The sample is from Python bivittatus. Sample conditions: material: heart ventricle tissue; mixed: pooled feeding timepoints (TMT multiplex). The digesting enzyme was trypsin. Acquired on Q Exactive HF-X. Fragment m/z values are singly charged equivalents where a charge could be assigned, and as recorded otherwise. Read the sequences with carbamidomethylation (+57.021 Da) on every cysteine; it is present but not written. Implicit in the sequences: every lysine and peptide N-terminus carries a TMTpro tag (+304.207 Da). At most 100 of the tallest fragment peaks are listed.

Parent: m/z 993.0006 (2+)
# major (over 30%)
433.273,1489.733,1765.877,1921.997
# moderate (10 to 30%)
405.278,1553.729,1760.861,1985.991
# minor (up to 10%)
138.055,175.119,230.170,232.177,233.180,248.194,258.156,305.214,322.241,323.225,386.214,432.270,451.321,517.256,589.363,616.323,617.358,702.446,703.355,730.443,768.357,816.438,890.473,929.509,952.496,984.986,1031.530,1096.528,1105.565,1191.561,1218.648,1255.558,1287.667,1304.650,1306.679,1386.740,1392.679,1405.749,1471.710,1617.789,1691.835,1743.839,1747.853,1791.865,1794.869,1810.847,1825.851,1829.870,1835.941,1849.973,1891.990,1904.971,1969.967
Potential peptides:
1. QPSLCSQLSVM(+15.99)QMR (55%)
2. QPSLCSQLSVMQM(+15.99)R (40%)
The peaks do not settle the modification site.
Taxon: Python bivittatus | Neutral mass: 1983.987 Da
Labelled peaks for the leading candidate:
175.119	y1
305.214	tag ion
405.278	a1
433.273	b1
517.256	y4-CH4SO
589.363	a3
616.323	y5-CH4SO
617.358	b3
702.446	a4
703.355	y6-CH4SO
730.443	b4
768.357	y13-NH3++
816.438	y7-CH4SO
890.473	b5
1031.530	y9-CH4SO
1105.565	b7
1191.561	y10-CH4SO
1218.648	b8
1255.558	y10
1287.667	b9-H2O
1304.650	y11-CH4SO
1386.740	b10-H2O